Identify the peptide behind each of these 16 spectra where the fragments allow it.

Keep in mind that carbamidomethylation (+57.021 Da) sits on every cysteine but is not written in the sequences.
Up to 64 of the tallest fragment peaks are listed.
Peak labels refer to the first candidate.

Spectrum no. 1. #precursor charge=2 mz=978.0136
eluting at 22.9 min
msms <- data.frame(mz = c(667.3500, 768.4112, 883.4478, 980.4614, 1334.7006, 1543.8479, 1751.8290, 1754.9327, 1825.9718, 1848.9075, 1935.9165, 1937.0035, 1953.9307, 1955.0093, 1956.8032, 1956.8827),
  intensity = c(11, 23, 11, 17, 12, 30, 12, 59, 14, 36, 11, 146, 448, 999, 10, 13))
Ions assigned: y7 768.41, y8 +D 883.45, y12²⁺ 667.35, y14 +PI 1543.85, y16 +PN 1754.93, y17 +A 1825.97, precursor 1955.01
Candidate: EAPNPIHLTVDTGLQHGR
Est. probability: 90%
Close rivals: none close

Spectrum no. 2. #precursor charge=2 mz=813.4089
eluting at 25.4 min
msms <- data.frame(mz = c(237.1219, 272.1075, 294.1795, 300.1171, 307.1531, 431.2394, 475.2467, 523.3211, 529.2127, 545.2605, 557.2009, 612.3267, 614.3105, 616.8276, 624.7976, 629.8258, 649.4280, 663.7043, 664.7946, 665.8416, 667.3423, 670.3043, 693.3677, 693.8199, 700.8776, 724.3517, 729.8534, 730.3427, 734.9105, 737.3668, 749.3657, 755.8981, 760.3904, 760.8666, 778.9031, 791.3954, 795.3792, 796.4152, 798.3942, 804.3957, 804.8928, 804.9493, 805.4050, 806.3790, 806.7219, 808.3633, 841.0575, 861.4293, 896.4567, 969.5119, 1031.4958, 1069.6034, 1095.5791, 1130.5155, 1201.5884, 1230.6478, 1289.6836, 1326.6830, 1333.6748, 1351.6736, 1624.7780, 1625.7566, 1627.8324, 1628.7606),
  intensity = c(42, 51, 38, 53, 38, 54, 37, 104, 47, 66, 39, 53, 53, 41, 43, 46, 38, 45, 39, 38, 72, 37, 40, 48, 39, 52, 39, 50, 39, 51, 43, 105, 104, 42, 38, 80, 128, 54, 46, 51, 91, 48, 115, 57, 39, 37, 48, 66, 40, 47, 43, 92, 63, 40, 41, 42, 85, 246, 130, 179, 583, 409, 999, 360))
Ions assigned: y2 +FK 294.18, y3 +H 431.24, y6 +TVE 760.39, y9 +PVI 1069.60, y11 +PC 1326.68, y13²⁺ +PS 755.90, b3 +DPS 300.12, b5 +PC 557.20, precursor-H2O²⁺ 804.40, precursor-NH3²⁺ 804.89
Candidate: DPSPCPVITVEHFK
Est. probability: 90%
Close rivals: none close

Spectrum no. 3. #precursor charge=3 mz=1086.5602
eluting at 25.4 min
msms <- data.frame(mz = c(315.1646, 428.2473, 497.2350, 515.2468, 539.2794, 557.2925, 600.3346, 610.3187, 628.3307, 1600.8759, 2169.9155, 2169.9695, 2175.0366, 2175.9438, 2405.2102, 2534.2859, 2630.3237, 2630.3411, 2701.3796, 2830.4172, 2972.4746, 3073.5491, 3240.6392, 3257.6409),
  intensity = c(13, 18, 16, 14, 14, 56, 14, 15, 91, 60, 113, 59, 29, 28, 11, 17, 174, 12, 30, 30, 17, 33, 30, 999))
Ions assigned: y16 1600.88, y26 2405.21, y29 +PGA 2630.32, y30 +A 2701.38, y31 +E 2830.42, y33 +AA 2972.47, y34 +T 3073.55, b5 428.25, b6 +E 557.29, b7 +A 628.33, b6-H2O 539.28, b7-H2O 610.32, a7 600.33, precursor 3257.64
Candidate: AITAAEAPGAGSGSGGSESVPTGIGPVSTLHSLHGK
Est. probability: 60%
Close rivals: none close

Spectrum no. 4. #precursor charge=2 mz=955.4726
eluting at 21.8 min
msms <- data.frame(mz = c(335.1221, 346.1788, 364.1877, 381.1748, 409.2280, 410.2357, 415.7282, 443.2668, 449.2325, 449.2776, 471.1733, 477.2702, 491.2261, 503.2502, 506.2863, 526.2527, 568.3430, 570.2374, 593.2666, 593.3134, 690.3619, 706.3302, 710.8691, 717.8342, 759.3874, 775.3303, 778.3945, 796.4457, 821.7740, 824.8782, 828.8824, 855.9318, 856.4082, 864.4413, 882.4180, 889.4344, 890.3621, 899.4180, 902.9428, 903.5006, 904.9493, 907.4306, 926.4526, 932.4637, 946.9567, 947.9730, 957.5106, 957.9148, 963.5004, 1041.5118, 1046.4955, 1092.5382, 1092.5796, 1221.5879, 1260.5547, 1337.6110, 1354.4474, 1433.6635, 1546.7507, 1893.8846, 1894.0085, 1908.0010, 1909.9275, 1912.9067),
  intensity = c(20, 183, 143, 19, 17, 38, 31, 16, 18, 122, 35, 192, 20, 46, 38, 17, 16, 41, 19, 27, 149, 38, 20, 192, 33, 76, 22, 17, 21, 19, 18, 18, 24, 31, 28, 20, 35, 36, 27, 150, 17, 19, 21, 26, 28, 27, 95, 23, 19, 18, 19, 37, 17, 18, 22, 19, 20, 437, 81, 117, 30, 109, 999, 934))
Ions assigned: y3 +PHR 409.23, y4 +P 506.29, y5 +S 593.31, y6 +P 690.36, y8 +SS 864.44, y9 +V 963.50, y10 +E 1092.54, y11 +E 1221.59, y13 +PD 1433.66, y14 +I 1546.75, b3 +ISY 364.19, b4 +I 477.27, b9 1046.50, y7-H2O 759.39, b3-H2O 346.18, a4 449.28, precursor-NH3²⁺ 946.96, precursor 1909.93, int PDEE 471.17, int PDEEV 570.24
Candidate: ISYIPDEEVSSPSPPHR
Est. probability: 99%
Close rivals: none close

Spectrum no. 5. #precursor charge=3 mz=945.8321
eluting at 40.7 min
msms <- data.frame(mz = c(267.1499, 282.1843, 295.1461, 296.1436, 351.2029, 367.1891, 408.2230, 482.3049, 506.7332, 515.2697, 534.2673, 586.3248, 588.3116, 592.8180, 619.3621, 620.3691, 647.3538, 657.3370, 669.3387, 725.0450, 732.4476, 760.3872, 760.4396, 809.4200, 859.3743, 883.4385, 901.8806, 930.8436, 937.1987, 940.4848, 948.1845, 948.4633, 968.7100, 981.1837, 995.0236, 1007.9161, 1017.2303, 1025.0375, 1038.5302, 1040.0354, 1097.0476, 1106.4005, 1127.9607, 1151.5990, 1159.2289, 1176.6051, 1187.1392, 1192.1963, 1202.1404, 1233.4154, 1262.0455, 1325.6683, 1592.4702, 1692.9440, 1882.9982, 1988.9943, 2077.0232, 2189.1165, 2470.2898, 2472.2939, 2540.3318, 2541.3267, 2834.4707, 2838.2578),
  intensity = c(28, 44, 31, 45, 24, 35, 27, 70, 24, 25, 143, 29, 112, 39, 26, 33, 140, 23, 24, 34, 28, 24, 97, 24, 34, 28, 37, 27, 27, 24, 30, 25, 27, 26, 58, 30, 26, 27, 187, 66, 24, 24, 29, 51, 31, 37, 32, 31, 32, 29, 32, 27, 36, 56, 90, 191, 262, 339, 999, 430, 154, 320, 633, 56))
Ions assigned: y5 588.31, y17 1988.99, y18²⁺ +S 1038.53, y19 +L 2189.12, y20²⁺ +I 1151.60, y21²⁺ +A 1187.14, y22 +P 2470.29, y23 +A 2541.33, b2 +FF 295.15, b5 +APA 534.27, b6 +I 647.35, b7 +L 760.44, a2 267.15, a6 619.36, a7 732.45, int PAI 282.18
Candidate: FFAPAILSPNLFQLTPHHTDPQTSR
Est. probability: 90%
Close rivals: none close

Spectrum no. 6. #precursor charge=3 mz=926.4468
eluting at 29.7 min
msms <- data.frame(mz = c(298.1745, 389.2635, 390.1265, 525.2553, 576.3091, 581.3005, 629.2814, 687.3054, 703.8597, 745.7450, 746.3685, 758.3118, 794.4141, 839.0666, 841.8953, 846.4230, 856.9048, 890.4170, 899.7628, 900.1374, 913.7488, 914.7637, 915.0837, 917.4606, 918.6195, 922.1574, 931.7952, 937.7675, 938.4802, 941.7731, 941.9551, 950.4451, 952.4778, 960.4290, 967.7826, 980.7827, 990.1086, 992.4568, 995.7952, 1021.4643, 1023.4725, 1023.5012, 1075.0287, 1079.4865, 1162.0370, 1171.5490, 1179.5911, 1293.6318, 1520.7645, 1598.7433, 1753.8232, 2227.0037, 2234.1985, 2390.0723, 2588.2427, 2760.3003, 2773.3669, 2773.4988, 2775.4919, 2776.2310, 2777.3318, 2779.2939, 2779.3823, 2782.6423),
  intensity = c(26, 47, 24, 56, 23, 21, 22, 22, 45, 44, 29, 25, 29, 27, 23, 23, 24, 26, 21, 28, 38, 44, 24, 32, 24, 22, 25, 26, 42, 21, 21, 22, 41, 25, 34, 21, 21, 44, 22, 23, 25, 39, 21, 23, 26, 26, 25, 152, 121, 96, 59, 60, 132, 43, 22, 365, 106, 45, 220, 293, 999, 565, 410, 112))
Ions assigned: y7 794.41, y9 +ND 1023.50, y11²⁺ +SM(+15.99) 629.28, y14 +NLN 1598.74, b10 1179.59, b11 +N 1293.63, b12²⁺ +L 703.86, b13 +N 1520.76, b17²⁺ 992.46, b19 +GW 2227.00, b20 +Y 2390.07, b10-H2O²⁺ 581.30, precursor 2777.33
Candidate: NNHHLFTTTINLNSM(+15.99)NDGWYGALK
Est. probability: 90%
Close rivals: none close

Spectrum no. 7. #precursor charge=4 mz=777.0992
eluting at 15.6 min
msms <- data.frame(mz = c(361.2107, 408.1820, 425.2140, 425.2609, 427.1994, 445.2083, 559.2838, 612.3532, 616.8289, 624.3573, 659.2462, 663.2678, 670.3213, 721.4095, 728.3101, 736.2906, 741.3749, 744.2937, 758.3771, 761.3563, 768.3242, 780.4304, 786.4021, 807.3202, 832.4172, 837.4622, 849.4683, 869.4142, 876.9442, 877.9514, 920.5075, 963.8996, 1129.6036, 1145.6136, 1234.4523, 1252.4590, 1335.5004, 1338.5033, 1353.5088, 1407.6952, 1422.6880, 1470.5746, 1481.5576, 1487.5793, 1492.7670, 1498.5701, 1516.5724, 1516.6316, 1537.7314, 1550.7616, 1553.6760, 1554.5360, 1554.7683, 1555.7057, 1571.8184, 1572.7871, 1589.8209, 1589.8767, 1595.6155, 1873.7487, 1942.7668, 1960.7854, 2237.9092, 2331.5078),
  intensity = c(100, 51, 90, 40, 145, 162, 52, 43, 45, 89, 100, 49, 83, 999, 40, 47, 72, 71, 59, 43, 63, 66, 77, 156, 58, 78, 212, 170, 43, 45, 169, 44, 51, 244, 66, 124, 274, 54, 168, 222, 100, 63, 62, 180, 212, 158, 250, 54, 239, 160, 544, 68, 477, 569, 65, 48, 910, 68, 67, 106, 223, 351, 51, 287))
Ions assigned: y3 +IHR 425.26, y5 +QA 624.36, y6 +P 721.41, y6²⁺ 361.21, y7 +Q 849.47, y8 +A 920.51, y10 +PQ 1145.61, y11²⁺ +S 616.83, y13 +PY 1492.77, y14 +P 1589.82, y15²⁺ +Y 876.94, b11 1252.46, b12 +T 1353.51, b13 +Y 1516.57, b14²⁺ +P 807.32, b16 +PY 1873.75, b17 +S 1960.79, y14-H2O 1571.82, y14-NH3 1572.79, y14-H2O²⁺ 786.40, b11-H2O 1234.45, b12-H2O 1335.50, b13-H2O 1498.57, b14-H2O 1595.62, b17-H2O 1942.77, int PQAQ 425.21, int PPYS 445.21, int PPYSPQ 670.32
Candidate: EDSSGMHHENQTYPPYSPQAQPQAIHR
Est. probability: 90%
Close rivals: none close

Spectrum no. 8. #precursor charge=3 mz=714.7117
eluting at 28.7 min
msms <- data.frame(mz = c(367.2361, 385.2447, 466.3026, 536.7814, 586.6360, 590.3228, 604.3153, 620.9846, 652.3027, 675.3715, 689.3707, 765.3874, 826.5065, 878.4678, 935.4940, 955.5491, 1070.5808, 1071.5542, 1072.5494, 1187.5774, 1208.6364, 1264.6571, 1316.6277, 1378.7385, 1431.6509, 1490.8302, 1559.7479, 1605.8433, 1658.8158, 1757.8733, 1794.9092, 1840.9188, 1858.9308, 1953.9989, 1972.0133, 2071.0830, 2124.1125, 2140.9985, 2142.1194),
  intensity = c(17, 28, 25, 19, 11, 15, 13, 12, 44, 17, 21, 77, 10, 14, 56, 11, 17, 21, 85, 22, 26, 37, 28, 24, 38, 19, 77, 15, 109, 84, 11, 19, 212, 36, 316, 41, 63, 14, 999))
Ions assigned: y5 652.30, y6 +L 765.39, y7 +I 878.47, y8 +G 935.49, y9 +H 1072.55, y9²⁺ 536.78, y10 +D 1187.58, y11 +E 1316.63, y12 +D 1431.65, y13 +K 1559.75, y14 +V 1658.82, y15 +V 1757.87, y16 +T 1858.93, y17 +L 1972.01, y18 +V 2071.08, b4 385.24, b8 826.51, b9 +E 955.55, b10 +D 1070.58, b11²⁺ +H 604.32, b12 +G 1264.66, b13²⁺ +I 689.37, b14 +L 1490.83, b15 +D 1605.84, y16-H2O 1840.92, y17-H2O 1954.00, b4-H2O 367.24, b5-H2O 466.30, precursor 2142.12
Candidate: AVLTVVKDEDHGILDQFSR
Est. probability: 99%
Close rivals: none close

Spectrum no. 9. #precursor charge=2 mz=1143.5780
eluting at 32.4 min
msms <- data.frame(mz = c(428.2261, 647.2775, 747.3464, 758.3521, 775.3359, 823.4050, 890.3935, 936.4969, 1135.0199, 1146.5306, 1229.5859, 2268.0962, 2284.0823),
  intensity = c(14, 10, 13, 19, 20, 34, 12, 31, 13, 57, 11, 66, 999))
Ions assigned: y7 823.41, y8 +L 936.50, b6 647.28, b7 +Q 775.34, a7 747.35
Candidate: AVM(+15.99)NSQQGIEYILSNQGYVR
Est. probability: 60%
Close rivals: none close

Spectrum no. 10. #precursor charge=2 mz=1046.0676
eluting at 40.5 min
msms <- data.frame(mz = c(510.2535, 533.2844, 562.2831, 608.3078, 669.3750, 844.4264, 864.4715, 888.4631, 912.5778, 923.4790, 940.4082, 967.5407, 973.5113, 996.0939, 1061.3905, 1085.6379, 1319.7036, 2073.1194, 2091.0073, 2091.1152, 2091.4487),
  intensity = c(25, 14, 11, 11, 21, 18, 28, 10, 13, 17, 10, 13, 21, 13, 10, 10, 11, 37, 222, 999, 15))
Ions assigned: y9 967.54, b7 888.46, b14²⁺ 844.43, b16²⁺ +SA 923.48, precursor 2091.12
Candidate: LFNWIVDHVNQALHSAVK
Est. probability: 60%
Close rivals: none close

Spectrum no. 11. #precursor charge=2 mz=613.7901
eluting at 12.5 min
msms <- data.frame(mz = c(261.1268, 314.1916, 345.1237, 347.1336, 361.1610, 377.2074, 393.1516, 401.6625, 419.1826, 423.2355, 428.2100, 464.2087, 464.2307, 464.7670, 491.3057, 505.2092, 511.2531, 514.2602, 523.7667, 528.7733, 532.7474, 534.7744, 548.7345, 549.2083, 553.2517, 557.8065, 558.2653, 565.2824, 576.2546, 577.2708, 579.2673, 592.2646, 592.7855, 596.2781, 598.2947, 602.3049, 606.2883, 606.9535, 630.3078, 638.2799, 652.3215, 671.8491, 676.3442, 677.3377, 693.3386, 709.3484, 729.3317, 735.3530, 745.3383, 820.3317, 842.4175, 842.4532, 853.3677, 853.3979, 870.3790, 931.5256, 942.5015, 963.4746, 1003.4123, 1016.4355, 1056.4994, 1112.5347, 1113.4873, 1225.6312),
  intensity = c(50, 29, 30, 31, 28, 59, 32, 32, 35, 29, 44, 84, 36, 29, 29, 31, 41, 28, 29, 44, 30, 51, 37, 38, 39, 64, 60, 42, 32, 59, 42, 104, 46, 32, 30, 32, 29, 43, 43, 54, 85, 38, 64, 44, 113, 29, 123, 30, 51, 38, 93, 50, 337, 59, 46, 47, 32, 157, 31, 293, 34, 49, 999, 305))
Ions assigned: y3 +TEK 377.21, y4 +S 464.23, y5 +T 565.28, y6 +Q 693.34, y7 +C 853.37, y8 +Y 1016.44, y9 +P 1113.49, y9-NH3²⁺ 548.73, b6-H2O 745.34, int PYCQ 549.21
Candidate: LPYCQTSTEK
Est. probability: 99%
Close rivals: none close

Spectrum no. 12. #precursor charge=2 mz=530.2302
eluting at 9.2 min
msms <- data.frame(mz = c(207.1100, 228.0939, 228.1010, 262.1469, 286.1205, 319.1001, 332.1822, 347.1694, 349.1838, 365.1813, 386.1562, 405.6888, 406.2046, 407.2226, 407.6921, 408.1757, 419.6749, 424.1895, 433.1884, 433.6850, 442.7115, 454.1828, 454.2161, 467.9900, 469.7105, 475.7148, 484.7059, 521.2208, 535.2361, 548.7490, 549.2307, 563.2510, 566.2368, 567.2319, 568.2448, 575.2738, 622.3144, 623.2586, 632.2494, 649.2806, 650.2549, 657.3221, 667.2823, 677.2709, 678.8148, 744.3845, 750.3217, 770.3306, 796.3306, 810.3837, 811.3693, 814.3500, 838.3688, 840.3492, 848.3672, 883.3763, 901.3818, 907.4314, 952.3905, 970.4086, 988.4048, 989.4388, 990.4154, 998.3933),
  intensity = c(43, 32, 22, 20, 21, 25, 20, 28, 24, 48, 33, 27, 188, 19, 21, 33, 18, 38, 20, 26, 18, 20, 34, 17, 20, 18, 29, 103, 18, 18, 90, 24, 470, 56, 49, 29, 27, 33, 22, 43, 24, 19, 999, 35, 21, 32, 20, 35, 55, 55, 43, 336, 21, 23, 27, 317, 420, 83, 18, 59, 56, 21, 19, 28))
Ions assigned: y2 +SR 262.15, y3 +S 349.18, y4 +G 406.20, y5 +C 566.24, y6 +T 667.28, y7 +F 814.35, y8 +S 901.38, y9 +S 988.40, y6-H2O 649.28, y6-NH3 650.25, y7-H2O 796.33, y8-H2O 883.38, y9-H2O 970.41, b3-H2O 228.10, precursor-H2O²⁺ 521.22
Candidate: ASSFTCGSSR
Est. probability: 99%
Close rivals: none close

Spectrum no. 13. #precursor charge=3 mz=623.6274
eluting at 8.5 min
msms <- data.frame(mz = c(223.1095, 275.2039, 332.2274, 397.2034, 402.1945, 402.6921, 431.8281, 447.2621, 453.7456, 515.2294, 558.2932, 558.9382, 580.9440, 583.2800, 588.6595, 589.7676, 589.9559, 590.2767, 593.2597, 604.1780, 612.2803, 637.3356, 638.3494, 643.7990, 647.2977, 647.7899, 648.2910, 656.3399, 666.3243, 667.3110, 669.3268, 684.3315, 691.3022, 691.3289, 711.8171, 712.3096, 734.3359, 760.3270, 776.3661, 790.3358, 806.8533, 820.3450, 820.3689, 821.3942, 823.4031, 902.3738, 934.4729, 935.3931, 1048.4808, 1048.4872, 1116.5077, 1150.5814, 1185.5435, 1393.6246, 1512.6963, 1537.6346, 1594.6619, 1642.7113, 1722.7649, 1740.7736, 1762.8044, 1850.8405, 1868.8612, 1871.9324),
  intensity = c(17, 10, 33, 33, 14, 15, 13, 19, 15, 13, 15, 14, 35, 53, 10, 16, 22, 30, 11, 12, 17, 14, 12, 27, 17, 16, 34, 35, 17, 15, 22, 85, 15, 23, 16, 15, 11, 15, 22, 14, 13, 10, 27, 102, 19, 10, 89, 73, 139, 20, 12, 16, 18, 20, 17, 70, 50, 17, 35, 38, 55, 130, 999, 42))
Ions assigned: y2 +KK 275.20, y3 +G 332.23, y4 +D 447.26, y6 +DE 691.33, y7 +E 820.37, y8 +D 935.39, y9 +L 1048.48, y10 +H 1185.54, y11²⁺ +T 643.80, y13 +PE 1512.70, b5 583.28, b6 +T 684.33, b7 +H 821.39, b8 +L 934.47, b10²⁺ +DE 589.77, b11²⁺ +D 647.30, b12²⁺ +E 711.82, b13 +D 1537.63, b14 +G 1594.66, b15 +K 1722.76, y5-H2O 558.29, b6-H2O 666.32, b6-NH3 667.31, b7-H2O²⁺ 402.19, b7-NH3²⁺ 402.69, b13-H2O²⁺ 760.33, a6 656.34, precursor 1868.86
Candidate: EARPETHLDEDEDGKK
Est. probability: 99%
Close rivals: none close

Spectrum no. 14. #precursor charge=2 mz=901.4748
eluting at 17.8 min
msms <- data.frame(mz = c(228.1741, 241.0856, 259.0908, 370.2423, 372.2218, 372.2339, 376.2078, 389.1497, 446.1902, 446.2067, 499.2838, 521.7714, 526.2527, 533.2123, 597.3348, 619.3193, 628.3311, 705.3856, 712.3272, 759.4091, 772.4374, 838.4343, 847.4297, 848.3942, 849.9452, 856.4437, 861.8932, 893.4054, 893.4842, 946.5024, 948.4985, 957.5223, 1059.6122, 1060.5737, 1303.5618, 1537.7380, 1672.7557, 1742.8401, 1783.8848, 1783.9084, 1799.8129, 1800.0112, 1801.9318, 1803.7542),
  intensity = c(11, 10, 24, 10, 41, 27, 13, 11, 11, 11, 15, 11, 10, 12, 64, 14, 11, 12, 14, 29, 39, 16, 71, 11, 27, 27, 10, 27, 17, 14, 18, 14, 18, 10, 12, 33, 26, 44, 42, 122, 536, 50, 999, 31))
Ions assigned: y3 +PQK 372.22, y5 +PQ 597.33, y7 +SY 847.43, y8 +V 946.50, y13²⁺ 772.44, b2 +EE 259.09, b7 856.44, b9²⁺ +VS 521.77, b2-H2O 241.09, b7-H2O 838.43, precursor 1801.93
Candidate: EEVKQELVSYPQPQK
Est. probability: 90%
Close rivals: none close

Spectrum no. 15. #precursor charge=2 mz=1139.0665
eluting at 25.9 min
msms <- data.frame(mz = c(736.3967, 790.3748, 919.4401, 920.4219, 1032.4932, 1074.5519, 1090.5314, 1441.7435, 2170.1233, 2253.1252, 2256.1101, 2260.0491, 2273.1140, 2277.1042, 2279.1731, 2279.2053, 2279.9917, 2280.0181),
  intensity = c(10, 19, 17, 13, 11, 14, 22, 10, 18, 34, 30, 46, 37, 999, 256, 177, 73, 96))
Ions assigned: b7 790.37, precursor 2277.10
Candidate: AFKEEGQEPEEVGISWGAVSK
Est. probability: 60%
Close rivals: none close

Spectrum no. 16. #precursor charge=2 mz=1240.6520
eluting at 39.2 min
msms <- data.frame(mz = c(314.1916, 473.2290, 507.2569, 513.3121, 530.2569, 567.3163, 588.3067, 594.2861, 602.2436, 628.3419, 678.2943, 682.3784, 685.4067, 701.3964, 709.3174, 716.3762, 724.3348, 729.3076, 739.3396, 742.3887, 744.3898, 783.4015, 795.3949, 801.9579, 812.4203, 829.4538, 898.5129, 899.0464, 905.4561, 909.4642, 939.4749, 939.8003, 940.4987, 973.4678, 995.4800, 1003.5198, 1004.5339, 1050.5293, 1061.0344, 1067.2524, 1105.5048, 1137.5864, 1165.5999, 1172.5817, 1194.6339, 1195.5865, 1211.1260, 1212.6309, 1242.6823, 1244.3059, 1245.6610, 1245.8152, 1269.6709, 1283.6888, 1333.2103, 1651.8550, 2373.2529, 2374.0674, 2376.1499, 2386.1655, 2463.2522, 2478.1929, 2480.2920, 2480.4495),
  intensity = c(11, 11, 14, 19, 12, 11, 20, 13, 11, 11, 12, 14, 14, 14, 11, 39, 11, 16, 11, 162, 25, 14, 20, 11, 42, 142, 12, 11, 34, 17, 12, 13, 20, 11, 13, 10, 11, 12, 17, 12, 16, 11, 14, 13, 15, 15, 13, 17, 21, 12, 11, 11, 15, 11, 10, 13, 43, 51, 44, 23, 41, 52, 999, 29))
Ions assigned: y6 588.31, y8 +PG 742.39, y9 +Y 905.46, y12 +PPL 1212.63, y13 +G 1269.67, y17 1651.86, y21²⁺ 1061.03, b6 716.38, b7 +L 829.45, b7-NH3 812.42, b10-NH3 1137.59, b11-NH3 1194.63, precursor 2480.29
Candidate: FVLNQNLPDLGGPPLYPGPTGSAR
Est. probability: 90%
Close rivals: none close

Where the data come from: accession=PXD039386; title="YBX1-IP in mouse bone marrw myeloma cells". In terms of species, the sample is from Mus musculus. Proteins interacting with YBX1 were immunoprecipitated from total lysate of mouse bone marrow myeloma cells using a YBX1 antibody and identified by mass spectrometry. Experimental condition: material: bone marrow myeloma cells; treatment: immunoprecipitation with anti-YBX1 antibody; extract: YBX1 immunoprecipitate, in-gel trypsin digest. Digestion protease: trypsin. Spectra from Q Exactive HF, fragmentation method CID.